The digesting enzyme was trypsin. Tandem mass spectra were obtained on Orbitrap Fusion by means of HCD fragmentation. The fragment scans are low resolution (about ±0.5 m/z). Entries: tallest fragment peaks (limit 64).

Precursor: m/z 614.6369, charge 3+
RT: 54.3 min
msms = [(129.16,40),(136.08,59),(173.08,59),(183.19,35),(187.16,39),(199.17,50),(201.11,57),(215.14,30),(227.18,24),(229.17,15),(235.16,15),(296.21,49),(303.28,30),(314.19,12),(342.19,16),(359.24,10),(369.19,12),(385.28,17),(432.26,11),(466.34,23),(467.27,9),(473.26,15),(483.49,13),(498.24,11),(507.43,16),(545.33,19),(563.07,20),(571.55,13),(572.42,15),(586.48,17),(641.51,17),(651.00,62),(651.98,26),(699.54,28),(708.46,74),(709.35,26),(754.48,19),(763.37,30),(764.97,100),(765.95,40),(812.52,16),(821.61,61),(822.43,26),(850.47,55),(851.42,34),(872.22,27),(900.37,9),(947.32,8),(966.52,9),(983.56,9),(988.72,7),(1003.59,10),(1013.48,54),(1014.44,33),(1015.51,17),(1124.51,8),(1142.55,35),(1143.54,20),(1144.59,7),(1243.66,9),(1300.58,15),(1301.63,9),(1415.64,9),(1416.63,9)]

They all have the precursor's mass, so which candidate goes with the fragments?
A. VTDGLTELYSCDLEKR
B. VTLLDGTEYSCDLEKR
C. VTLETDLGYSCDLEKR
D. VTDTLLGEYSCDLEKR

Choose B, VTLLDGTEYSCDLEKR. Tally of matched b and y ions: 10 for A, 19 for B, 12 for C and 12 for D.

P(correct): 99%
Fragment annotation:
ion	m/z
imm. Y	136.08
a2	173.08
b2-H2O	183.19
b2	201.11
b3-H2O	296.21
y2	303.28
b3	314.19
y3	432.26
y8-H2O 2+	498.24
y8 2+	507.43
y4	545.33
y11 2+	651.00
y12-H2O 2+	699.54
y12 2+	708.46
y6	763.37
y13 2+	764.97
y14-H2O 2+	812.52
y14 2+	821.61
y7	850.47
y7 M+1	851.42
y15 2+	872.22
y8	1013.48
y8 M+1	1014.44
y9-H2O	1124.51
y9	1142.55
y9 M+1	1143.54
y10	1243.66
y11	1300.58
y11 M+1	1301.63
y12	1415.64
y12 M+1	1416.63